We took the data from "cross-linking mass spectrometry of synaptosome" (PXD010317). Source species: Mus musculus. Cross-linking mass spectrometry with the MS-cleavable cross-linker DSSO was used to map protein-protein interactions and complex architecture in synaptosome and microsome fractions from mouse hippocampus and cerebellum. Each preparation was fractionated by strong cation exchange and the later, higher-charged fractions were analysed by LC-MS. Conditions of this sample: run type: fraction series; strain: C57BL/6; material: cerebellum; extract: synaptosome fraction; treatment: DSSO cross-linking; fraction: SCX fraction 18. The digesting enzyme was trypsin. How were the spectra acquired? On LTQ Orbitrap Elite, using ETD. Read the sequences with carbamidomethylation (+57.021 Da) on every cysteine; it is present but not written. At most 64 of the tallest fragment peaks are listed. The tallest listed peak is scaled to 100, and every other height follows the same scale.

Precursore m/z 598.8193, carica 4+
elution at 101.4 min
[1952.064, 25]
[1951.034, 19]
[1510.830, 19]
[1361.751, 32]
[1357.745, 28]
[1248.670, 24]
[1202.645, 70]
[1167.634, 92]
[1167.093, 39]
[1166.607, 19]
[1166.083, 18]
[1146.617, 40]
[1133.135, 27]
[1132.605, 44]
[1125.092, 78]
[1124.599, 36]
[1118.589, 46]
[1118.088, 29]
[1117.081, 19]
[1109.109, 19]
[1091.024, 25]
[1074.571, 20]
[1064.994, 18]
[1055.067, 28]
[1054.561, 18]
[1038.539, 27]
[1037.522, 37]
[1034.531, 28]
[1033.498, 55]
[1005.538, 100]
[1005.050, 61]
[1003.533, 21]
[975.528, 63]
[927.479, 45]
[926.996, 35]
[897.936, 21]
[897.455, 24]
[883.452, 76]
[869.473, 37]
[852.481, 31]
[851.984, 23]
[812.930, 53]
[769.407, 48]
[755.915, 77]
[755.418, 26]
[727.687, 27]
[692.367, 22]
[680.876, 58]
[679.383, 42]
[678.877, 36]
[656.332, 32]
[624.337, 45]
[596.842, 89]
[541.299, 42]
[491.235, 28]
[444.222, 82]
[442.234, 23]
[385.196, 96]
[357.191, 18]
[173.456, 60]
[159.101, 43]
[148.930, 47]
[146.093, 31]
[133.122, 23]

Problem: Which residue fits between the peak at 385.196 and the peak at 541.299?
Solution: Peak-to-peak difference 156.103; matches arginine (R), residue mass 156.101.

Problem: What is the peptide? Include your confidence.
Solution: QNPSNPLQHIIPGPNLDREPR (99%)

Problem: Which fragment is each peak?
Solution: 146.093 c1, 159.101 z1, 357.191 c3, 385.196 z3, 442.234 z7 2+, 444.222 c4, 541.299 z4, 624.337 z11 2+, 656.332 z5, 678.877 c12 2+, 679.383 c12 2+ isotope, 680.876 z12 2+, 755.915 c14 2+, 769.407 z6, 812.930 c15 2+, 869.473 c16 2+, 883.452 z7, 926.996 c17 2+, 975.528 z17 2+, 1005.050 c18 2+, 1033.498 c9, 1037.522 z9, 1038.539 z9+H, 1118.088 c20 2+, 1118.589 c20 2+ isotope, 1124.599 z20 2+, 1125.092 z20 2+ isotope, 1146.617 c10, 1248.670 z11+H, 1361.751 z12+H, 1510.830 c14

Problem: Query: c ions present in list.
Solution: c1, c3, c4, c9, c10, c12, c14, c15, c16, c17, c18 and c20.